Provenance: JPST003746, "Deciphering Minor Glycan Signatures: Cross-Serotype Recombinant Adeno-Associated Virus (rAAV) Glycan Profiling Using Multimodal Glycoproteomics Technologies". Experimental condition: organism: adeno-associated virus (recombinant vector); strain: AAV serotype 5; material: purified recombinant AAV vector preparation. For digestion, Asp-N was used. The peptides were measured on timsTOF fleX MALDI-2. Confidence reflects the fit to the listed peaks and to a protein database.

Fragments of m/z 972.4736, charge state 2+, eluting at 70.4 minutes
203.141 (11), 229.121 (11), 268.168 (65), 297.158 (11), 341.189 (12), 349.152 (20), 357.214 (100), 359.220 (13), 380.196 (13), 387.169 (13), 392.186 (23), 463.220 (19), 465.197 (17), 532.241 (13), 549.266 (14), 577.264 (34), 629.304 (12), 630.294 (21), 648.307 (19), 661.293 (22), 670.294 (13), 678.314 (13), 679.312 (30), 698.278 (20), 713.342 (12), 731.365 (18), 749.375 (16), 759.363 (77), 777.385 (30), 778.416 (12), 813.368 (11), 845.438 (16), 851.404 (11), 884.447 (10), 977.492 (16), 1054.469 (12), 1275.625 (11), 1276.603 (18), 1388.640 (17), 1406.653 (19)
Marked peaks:
203.141: y(2) +IA
357.214: y(4) +PG
229.121: b(2) +DL
392.186: b(3) +Y
463.220: b(4) +A
577.264: b(5) +N
678.314: b(6) +T
777.385: b(7) +V
977.492: b(9) +LS
661.293: b(6)-NH3
759.363: b(7)-H2O
1275.625: b(13)-H2O
1276.603: b(13)-NH3
1406.653: b(14)-H2O
549.266: a(5)
268.168: internal PGI
349.152: internal YAN
Candidate peptides:
1. DLYANTVLSGGTTMYPGIA (confidence 50%)
2. DLYANTVLSGGTTMYPGLA (confidence 50%)